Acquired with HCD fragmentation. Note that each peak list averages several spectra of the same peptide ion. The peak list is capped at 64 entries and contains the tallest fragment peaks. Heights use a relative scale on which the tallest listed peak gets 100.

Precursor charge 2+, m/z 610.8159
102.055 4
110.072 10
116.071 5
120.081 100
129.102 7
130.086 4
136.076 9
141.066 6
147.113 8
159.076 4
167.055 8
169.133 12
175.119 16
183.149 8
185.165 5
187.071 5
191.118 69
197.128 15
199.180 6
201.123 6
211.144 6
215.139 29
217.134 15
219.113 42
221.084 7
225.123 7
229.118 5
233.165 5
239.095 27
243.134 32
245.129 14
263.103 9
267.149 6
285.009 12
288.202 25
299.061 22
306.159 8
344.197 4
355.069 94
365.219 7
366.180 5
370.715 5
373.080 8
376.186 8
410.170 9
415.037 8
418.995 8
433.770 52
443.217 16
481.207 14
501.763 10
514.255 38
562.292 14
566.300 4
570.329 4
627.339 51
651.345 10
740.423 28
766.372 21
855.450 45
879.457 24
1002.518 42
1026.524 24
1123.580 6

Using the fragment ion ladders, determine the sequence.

Precursor record: m/z 610.8159 | charge 2+ | neutral mass 1219.617 Da.

y fragments, read from the C-terminus, starting with one water and one proton (19.018):
y1 175.119: +156.101 = R
y2 306.159: +131.040 = M
y3 443.217: +137.058 = H
y4 514.255: +71.038 = A
y5 627.339: +113.084 = L/I
y6 740.423: +113.084 = L/I
y7 855.450: +115.027 = D
y8 1002.518: +147.068 = F
The gap from the last y ion to the whole peptide (MH+) is 218.11, which corresponds to possibly A + F (order not shown)

b ladder (N-terminus first), start = proton (1.007):
b2 219.113: +218.106 = possibly A + F (order not shown)
b3 366.180: +147.067 = F
b4 481.207: +115.027 = D

Together the steps give <218.106>FDLLAHMR, with each open stretch written as its mass. Mass does not tell L from I, so L stands for either.

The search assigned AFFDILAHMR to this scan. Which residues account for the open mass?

The gap of 218.106 is AF, calculated 218.106.
The whole peptide comes to 1219.617 Da, against 1219.617 measured.

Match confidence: very strong
Fragment annotation: 120.08 is F immonium, 191.12 is a2, 627.34 is y5, 855.45 is y7, 1002.52 is y8, 219.11 is b2, 514.26 is y4, 740.42 is y6, 175.12 is y1, 443.22 is y3, 481.21 is b4, 110.07 is H immonium, 501.76 is y8 2+, 263.10 is int. FD, 410.17 is int. FFD, 306.16 is y2, 376.19 is int. FDI, 201.12 is int. DI-CO, 229.12 is int. DI, 370.72 is y6 2+, 366.18 is b3